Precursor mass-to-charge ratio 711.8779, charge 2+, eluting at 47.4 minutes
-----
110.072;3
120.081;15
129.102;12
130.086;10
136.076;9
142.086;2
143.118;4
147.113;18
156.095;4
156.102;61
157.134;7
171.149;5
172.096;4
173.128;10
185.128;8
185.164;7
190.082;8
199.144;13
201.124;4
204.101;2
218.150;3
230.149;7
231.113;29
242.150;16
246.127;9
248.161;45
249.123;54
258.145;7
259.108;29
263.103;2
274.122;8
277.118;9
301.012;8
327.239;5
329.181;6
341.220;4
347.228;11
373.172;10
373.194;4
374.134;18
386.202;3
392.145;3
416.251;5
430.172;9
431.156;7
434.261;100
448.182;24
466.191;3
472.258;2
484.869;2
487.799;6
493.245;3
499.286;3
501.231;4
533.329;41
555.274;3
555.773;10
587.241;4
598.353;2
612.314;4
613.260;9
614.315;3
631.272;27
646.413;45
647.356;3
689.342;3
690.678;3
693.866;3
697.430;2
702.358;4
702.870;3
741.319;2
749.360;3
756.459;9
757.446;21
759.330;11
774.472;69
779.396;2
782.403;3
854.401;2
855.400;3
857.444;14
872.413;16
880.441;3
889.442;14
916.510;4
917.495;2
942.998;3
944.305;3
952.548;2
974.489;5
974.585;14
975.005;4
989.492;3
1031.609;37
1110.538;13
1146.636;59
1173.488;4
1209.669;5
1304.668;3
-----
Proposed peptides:
1. EFDGK(lac)QLVSVTK - probable, 90%
Chemical formula: C63H103N15O22 | Calculated monoisotopic mass: 1421.7402 Da | Precursor error: +0.7 ppm | Share of listed intensity explained: 66% | Bonds covered: 11 of 11 | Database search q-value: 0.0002 | Residues the ladder does not order: none
Interpreted peaks: y1 = 147.113 | y2 = 248.161 | y3 = 347.228 | y4 = 434.261 | y5 = 533.329 | y6 = 646.413 | y7 = 774.472 | y8 = 974.585 | y8^2+ = 487.799 | y9 = 1031.609 | y10 = 1146.636 | y11^2+ = 647.356 | b2 = 277.118 | b3 = 392.145 | b8 = 989.492 | y1-H2O = 129.102 | y1-NH3 = 130.086 | y2-H2O = 230.149 | y4-H2O = 416.251 | y7-H2O = 756.459 | y7-NH3 = 757.446 | b2-H2O = 259.108 | b3-H2O = 374.134 | b4-H2O = 431.156 | b5-H2O = 631.272 | b6-H2O = 759.330 | b7-H2O = 872.413 | a2 = 249.123 | precursor-H2O^2+ = 702.870 | int. VT-CO = 173.128 | int. VT = 201.124 | int. QL = 242.150 | int. GK(lac) = 258.145 | int. FD = 263.103 | int. K(lac)Q = 329.181 | int. QLV = 341.220 | int. DGK(lac) = 373.172 | int. GK(lac)Q = 386.202 | int. GK(lac)QL = 499.286 | int. DGK(lac)Q = 501.231 | F immonium = 120.081

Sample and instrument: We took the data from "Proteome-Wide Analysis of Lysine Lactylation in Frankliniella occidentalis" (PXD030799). In terms of species, the sample is from Frankliniella sp. BIOUG14947-G11. Experimental condition: material: whole insect; extract: anti-lactyllysine immunoaffinity enrichment. Digestion enzyme: trypsin. Instrument and fragmentation method: Q Exactive HF, HCD.